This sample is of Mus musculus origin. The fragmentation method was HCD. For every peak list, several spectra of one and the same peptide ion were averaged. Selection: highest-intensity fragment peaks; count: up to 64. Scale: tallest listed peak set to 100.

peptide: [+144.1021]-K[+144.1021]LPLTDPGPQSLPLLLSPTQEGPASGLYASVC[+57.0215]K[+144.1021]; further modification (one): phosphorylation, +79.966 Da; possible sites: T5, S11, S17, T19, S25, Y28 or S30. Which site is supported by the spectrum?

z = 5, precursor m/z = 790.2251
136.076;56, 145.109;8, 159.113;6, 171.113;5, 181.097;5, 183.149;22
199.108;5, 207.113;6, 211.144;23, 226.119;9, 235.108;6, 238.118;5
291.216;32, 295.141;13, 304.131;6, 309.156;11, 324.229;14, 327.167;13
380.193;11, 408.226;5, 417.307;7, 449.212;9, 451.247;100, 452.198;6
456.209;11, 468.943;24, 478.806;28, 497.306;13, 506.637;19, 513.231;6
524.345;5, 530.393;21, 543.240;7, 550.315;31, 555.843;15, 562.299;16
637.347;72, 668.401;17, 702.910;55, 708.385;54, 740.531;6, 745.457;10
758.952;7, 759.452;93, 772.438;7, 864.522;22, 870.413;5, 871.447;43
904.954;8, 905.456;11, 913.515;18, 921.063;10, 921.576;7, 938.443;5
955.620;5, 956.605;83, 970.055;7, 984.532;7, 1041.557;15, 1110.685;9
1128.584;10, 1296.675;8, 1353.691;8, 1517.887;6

The peptide is [+144.1021]-K[+144.1021]LPLTDPGPQS[+79.9663]LPLLLSPTQEGPASGLYASVC[+57.0215]K[+144.1021], with the modification on S11. Take b6++ at 478.806, b10++ at 668.401 and b6 at 956.605: this evidence fits S11 and not T5. b14++ at 913.515 and b15++ at 970.055 will fit S11 but will not fit S17. S11, not T19, is consistent with y16++ at 904.954, b14++ at 913.515 and b15++ at 970.055.

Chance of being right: 99%
Explained peaks:
* 291.216 = y1
* 451.247 = y2
* 550.315 = y3
* 637.347 = y4
* 708.385 = y5
* 871.447 = y6
* 984.532 = y7
* 1041.557 = y8
* 1128.584 = y9
* 1296.675 = y11
* 1353.691 = y12
* 904.954 = y16++
* 417.307 = b1
* 530.393 = b2
* 740.531 = b4
* 956.605 = b6
* 478.806 = b6++
* 1110.685 = b8
* 555.843 = b8++
* 668.401 = b10++
* 913.515 = b14++
* 970.055 = b15++
* 702.910 = b11-H3PO4++
* 1517.887 = b12-H3PO4
* 759.452 = b12-H3PO4++
* 864.522 = b14-H3PO4++
* 921.063 = b15-H3PO4++
* 171.113 = internal-GL
* 181.097 = internal-PT-H2O
* 183.149 = internal-LP-CO
* 199.108 = internal-PT
* 207.113 = internal-YA-CO
* 211.144 = internal-LP
* 226.119 = internal-PQ
* 235.108 = internal-YA
* 309.156 = internal-PTQ-H2O
* 324.229 = internal-LPL
* 327.167 = internal-PTQ
* 380.193 = internal-PGPQ
* 456.209 = internal-PTQE
* 513.231 = internal-PTQEG
* 524.345 = internal-PLLLS
* 136.076 = imm. Y
* 145.109 = cleaved tag
* 905.456 = y16++ iso1
* 921.576 = b15-H3PO4++ iso1